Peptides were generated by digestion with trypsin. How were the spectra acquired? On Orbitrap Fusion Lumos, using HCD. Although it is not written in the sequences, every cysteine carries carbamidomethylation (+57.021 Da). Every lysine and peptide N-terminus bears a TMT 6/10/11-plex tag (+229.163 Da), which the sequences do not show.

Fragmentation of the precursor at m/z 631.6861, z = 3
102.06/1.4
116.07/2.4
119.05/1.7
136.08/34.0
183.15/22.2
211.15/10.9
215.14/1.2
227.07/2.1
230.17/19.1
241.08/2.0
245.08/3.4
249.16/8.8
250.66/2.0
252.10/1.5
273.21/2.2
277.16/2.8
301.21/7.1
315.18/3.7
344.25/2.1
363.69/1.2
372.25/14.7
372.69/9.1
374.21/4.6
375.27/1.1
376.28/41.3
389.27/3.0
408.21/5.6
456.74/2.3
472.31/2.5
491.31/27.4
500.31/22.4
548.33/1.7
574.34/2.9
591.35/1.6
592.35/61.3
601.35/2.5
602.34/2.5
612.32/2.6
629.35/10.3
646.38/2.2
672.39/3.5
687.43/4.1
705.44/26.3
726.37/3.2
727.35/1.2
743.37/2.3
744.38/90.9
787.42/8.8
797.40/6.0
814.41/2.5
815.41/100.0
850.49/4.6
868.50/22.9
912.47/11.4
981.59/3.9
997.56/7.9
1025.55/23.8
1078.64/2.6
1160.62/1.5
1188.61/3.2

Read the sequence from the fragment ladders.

Neutral precursor mass: 1892.036 Da, from m/z 631.6861 at charge 3+.

y ions, from the C-terminus, starting at water plus a proton (19.018):
y1 376.28: +357.26 = K(+229.16)
y2 491.31: +115.03 = D
y3 592.35: +101.04 = T
y4 705.44: +113.09 = L/I
y5 868.50: +163.06 = Y
y6 981.59: +113.09 = L/I
y7 1078.64: +97.05 = P
Intact peptide (MH+) less the final y ion: 814.40 = a stretch that the mass alone does not identify

b series, N-terminal end first, starting from the mass of a proton (1.007):
b1 301.21: +300.20 = A with the terminal +229.16
b2 372.25: +71.04 = A
b3 500.31: +128.06 = Q
b4 629.35: +129.04 = E
b5 744.38: +115.03 = D
b6 815.41: +71.03 = A
b7 912.47: +97.06 = P
b8 1025.55: +113.08 = L/I
b9 1188.61: +163.06 = Y

With a calculated mass of 1892.030 Da, AAQEDAPIYLTDK is the matched peptide. The mass differences alone cannot distinguish L from I.

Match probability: 0.99
Identified fragments:
102.06 → imm(E)
136.08 → imm(Y)
183.15 → internal-PI-CO
211.15 → internal-PI
215.14 → internal-LT
227.07 → internal-ED-H2O
230.17 → cleaved tag
245.08 → internal-ED
249.16 → internal-IY-CO
273.21 → a1
277.16 → internal-IY
301.21 → b1
344.25 → a2
372.25 → b2
374.21 → internal-PIY
376.28 → y1
472.31 → a3
491.31 → y2
500.31 → b3
574.34 → y3-H2O
592.35 → y3
601.35 → a4
612.32 → b4-NH3
629.35 → b4
687.43 → y4-H2O
705.44 → y4
726.37 → b5-H2O
727.35 → b5-NH3
744.38 → b5
787.42 → a6
797.40 → b6-H2O
815.41 → b6
850.49 → y5-H2O
868.50 → y5
912.47 → b7
981.59 → y6
997.56 → a8
1025.55 → b8
1078.64 → y7
1160.62 → a9
1188.61 → b9